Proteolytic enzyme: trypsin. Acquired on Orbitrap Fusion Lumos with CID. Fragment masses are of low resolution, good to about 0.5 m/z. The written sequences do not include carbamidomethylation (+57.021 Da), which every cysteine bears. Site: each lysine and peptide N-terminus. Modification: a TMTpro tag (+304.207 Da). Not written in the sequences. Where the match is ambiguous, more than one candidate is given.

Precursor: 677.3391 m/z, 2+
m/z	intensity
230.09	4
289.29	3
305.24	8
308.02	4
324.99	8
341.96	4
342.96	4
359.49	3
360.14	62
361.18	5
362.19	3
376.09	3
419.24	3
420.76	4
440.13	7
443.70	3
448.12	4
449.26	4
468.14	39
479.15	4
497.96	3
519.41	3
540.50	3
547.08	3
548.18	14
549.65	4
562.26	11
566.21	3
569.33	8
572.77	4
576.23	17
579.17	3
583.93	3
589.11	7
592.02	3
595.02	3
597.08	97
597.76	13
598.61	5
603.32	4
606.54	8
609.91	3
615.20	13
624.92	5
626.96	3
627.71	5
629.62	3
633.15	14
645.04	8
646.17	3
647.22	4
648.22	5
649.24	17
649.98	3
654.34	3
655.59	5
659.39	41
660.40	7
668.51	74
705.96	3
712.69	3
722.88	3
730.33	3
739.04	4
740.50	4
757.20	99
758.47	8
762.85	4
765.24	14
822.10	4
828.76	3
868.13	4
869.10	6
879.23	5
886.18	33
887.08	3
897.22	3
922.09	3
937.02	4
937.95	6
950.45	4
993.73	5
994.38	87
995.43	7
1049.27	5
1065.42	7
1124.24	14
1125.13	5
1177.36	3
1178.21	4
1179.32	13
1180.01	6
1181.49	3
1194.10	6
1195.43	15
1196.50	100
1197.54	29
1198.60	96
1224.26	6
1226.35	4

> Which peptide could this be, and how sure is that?
YEPAGGDANR
Confidence in the match: confident

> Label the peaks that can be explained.
757.20,y8
597.08,b2
994.38,b7
668.51,precursor-H2O++
360.14,y3
468.14,b1
886.18,y9
765.24,b4
1179.32,b9
569.33,a2
1065.42,b8
995.43,b7 iso1
440.13,a1
589.11,y6
879.23,b6
361.18,y3 iso1
579.17,b2-H2O
887.08,y9 iso1